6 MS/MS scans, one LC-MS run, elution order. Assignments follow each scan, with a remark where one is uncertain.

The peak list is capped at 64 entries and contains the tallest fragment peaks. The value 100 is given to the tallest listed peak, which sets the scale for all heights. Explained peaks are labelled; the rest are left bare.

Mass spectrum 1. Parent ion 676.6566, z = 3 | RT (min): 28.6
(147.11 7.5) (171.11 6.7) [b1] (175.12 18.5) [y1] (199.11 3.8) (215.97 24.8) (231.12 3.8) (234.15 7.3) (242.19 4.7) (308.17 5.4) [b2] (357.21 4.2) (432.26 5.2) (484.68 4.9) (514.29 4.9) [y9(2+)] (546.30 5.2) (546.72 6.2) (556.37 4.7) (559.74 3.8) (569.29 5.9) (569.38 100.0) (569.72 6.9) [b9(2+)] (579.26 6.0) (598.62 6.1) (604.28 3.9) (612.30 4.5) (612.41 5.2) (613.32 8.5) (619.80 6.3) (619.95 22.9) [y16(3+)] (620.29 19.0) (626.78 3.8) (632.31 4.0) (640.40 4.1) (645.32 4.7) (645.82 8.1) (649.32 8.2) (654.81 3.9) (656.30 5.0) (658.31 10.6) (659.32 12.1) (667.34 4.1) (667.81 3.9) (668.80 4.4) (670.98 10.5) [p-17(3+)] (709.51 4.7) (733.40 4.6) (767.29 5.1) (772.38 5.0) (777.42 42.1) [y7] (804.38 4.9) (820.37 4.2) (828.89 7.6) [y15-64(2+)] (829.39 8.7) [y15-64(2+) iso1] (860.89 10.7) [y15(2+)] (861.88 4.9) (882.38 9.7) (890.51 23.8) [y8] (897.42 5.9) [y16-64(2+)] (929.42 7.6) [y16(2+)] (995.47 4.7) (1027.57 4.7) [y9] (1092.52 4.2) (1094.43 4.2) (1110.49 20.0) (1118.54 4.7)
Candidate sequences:
* [Acetyl]-KHNNC[Carbamidomethyl]M[Oxidation]ASHLTPAVYAR	speculative
* K[Acetyl]HNNC[Carbamidomethyl]M[Oxidation]ASHLTPAVYAR	speculative
Positional isomers that this scan does not fully resolve.

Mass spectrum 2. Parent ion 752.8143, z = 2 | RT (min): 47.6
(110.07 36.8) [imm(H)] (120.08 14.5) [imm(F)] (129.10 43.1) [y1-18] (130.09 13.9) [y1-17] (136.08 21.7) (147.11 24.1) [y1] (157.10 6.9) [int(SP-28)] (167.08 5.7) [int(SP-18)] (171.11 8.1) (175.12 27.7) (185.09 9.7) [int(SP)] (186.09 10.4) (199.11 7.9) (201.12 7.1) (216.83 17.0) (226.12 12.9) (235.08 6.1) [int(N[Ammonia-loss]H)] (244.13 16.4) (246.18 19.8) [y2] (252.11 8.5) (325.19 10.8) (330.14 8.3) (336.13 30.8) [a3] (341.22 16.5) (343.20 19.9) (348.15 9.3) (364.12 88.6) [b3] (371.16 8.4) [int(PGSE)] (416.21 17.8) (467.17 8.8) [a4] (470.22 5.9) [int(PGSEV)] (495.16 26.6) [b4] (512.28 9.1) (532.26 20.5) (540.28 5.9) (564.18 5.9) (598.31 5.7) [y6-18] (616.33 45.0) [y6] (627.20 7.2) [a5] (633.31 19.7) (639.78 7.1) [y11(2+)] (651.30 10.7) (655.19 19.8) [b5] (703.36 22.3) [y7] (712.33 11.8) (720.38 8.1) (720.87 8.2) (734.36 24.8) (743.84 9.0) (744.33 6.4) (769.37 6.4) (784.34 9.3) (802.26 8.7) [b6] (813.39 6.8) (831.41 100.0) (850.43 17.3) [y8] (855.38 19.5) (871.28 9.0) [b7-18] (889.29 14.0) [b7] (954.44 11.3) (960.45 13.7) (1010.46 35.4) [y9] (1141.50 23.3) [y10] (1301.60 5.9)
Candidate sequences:
* EN[Ammonia-loss]HMC[Carbamidomethyl]FSPGSEVK	fair

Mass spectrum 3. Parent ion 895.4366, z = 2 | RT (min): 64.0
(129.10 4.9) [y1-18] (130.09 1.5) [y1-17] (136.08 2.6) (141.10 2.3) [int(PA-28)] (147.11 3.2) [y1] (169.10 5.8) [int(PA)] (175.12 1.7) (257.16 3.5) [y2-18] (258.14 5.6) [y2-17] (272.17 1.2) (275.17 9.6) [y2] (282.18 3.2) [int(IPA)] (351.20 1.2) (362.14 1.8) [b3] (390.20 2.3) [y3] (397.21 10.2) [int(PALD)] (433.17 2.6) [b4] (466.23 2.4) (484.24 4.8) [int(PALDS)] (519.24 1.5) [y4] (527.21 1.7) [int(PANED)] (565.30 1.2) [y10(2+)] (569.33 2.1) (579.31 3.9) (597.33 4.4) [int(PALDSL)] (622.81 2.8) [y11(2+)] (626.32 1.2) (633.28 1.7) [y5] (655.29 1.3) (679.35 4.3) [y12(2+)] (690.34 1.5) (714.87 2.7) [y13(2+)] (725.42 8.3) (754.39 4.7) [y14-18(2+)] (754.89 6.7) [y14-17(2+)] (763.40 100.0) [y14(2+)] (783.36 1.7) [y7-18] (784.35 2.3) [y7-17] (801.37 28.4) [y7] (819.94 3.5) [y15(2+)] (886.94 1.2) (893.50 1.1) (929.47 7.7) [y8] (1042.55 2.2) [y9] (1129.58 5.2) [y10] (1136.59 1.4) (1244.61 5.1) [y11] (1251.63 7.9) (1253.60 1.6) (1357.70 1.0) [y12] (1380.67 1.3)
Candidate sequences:
* C[Trioxidation]IPALDSLKPANEDQK	good
Modified residues: trioxidation on C1 | Monoisotopic mass: 1788.8564 Da | Error: +1.3 ppm | Source protein: 60 kDa heat shock protein, mitochondrial (Hspd1, P63038) | Residues whose order the peaks leave open: P10-A11

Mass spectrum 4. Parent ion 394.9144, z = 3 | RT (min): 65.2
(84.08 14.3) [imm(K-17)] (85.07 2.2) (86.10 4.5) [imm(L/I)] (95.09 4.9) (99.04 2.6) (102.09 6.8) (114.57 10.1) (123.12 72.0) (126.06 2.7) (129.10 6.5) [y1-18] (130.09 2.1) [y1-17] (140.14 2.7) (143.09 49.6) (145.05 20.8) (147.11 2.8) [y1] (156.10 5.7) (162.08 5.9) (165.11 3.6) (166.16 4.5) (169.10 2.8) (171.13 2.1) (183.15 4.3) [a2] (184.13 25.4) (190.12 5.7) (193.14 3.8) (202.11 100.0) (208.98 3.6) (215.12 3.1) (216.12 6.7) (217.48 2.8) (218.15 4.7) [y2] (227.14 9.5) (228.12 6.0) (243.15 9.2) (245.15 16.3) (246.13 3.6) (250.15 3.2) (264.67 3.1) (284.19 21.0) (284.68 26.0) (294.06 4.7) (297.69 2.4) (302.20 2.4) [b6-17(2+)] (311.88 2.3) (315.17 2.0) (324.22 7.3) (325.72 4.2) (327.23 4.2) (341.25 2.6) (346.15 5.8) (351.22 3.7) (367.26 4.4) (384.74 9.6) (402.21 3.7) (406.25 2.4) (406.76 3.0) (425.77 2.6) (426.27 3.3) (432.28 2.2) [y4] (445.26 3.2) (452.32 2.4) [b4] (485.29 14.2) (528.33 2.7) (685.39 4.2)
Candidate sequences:
* [Delta:H(2)C(2)]-ALKIPAMTIAK	speculative

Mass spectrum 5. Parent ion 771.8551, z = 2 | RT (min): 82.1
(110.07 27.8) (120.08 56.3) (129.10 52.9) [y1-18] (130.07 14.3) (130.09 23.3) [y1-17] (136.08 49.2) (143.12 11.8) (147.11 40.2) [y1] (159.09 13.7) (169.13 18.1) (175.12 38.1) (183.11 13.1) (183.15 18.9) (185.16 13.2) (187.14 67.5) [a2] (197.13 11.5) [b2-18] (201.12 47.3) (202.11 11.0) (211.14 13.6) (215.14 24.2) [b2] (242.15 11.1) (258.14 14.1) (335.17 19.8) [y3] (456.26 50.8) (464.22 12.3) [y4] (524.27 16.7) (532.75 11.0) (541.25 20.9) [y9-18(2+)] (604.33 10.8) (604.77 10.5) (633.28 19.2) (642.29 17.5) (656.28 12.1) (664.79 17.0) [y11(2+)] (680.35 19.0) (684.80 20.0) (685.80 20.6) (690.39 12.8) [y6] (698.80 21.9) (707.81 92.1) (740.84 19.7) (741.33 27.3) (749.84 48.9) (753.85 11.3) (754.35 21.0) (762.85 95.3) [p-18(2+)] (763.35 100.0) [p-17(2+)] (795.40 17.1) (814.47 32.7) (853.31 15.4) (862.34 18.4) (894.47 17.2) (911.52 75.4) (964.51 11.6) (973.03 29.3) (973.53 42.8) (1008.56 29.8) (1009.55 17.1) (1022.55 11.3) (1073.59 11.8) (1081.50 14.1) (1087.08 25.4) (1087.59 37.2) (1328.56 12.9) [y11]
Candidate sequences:
* TLNDELEIIEGMK with a calcium ion in place of two protons (+37.947 Da); the site is not settled	tentative

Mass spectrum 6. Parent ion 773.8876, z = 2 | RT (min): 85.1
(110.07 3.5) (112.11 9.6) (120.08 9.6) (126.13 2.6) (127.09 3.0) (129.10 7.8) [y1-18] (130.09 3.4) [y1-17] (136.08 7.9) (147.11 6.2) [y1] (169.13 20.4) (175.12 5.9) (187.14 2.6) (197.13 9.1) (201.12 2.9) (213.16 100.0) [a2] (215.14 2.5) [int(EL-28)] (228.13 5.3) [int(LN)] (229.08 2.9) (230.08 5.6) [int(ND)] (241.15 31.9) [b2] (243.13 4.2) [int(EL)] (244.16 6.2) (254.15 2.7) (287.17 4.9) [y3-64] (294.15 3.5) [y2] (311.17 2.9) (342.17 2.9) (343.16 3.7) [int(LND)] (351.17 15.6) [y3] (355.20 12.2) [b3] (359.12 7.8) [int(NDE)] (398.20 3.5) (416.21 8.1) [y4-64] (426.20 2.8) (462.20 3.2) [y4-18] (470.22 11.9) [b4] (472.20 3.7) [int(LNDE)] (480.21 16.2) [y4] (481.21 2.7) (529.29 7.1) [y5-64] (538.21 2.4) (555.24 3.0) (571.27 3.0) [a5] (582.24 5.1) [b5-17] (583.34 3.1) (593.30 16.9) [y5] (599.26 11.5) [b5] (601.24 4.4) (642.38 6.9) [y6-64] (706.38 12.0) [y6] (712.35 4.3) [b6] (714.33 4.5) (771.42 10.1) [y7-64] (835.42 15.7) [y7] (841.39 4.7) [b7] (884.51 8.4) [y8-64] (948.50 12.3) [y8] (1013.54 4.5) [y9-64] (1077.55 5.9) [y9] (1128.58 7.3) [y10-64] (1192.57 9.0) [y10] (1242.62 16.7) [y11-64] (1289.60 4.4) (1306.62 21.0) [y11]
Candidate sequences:
* [Delta:H(2)C(2)]-TLNDELEIIEGM[Oxidation]K	fair

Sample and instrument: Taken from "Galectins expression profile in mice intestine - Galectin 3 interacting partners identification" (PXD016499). Sample: Mus musculus. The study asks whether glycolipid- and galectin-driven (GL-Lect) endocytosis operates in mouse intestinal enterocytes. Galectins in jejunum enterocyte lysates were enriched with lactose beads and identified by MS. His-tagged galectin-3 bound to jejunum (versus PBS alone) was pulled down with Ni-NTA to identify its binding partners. Experimental condition: strain: C57BL/6; material: jejunum enterocytes. The protein sample was treated with trypsin for digestion. MS2 fragmentation method: HCD.